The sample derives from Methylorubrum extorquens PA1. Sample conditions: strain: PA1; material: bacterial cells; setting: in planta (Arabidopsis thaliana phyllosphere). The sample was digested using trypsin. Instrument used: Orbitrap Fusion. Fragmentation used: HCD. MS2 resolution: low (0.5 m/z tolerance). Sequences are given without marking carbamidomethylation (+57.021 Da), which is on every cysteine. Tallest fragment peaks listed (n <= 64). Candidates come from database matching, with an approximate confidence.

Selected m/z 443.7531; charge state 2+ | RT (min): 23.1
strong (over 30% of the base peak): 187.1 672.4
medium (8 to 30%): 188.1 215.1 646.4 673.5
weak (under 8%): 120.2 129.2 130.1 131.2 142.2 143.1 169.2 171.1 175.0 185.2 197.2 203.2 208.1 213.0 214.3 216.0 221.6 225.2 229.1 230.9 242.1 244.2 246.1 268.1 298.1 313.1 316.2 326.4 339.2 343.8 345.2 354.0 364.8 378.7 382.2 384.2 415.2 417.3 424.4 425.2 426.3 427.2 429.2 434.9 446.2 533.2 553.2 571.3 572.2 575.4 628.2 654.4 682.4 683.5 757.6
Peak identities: 175.0 is y1; 221.6 is y4²⁺; 571.3 is y5; 672.4 is y6; 215.1 is b2; 425.2 is y4-NH3; 298.1 is b3-H2O; 187.1 is a2; 434.9 is precursor-H2O²⁺; 426.3 is y4-NH3 isotope; 572.2 is y5 isotope; 673.5 is y6 isotope
Match: TITEPVAR - 0.99
Modified residues: none
Mass error: -0.4 ppm
Intensity explained: 65%
Backbone bonds with an ion: 4 of 7
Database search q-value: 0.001
Species: Methylorubrum extorquens
Observed mass: 885.492 Da
Residues the ladder does not order: T1-I2, P5-A7